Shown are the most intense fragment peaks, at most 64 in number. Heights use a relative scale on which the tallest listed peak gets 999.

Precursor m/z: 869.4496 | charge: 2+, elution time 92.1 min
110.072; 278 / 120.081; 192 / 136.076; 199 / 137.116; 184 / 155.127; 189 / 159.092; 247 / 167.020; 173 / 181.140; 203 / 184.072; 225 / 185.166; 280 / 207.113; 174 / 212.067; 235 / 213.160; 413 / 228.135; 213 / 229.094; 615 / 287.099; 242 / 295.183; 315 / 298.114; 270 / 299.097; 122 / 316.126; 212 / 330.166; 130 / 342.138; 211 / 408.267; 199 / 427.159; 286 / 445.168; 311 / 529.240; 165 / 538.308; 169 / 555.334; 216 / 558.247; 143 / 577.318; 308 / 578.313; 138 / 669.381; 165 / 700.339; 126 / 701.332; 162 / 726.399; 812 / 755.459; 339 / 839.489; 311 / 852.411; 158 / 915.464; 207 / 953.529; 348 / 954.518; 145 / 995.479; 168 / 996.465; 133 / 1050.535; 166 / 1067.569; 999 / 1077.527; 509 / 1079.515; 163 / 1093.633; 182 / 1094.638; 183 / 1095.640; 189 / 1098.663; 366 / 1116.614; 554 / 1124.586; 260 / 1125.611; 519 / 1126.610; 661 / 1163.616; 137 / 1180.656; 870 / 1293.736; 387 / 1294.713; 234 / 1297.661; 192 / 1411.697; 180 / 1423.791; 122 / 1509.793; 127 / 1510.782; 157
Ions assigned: 181.140 [y1 +R(+6)]; 295.183 [y2 +N]; 408.267 [y3 +I]; 555.334 [y4 +F]; 669.381 [y5 +N]; 726.399 [y6 +G]; 839.489 [y7 +L]; 953.529 [y8 +N]; 1067.569 [y9 +N]; 1180.656 [y10 +L]; 1293.736 [y11 +L]; 229.094 [b2 +NN]; 316.126 [b3 +S]; 445.168 [b4 +E]; 558.247 [b5 +L]; 538.308 [y4-NH3]; 1050.535 [y9-NH3]; 1163.616 [y10-NH3]; 212.067 [b2-NH3]; 298.114 [b3-H2O]; 299.097 [b3-NH3]; 427.159 [b4-H2O]; 995.479 [b9-NH3]; 228.135 [internal LN]; 330.166 [internal SEL]; 120.081 [imm(F)]
Sequence: NNSELLNNLGNFINR(+6), confident, 99%
Modified residues: a heavy SILAC label on R15 | Matched intensity: 47% | Bond coverage: 13 of 14 | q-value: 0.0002 | Protein's organism: Homo sapiens | Order not fixed by the main ion series: none

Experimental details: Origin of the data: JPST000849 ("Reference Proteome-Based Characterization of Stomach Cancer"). organism=Homo sapiens. Sample details: strain: SNU-1; material: cells; health: stomach cancer; fraction: fraction 7. Protein cleavage by trypsin. MS/MS on Q Exactive, fragmentation by HCD.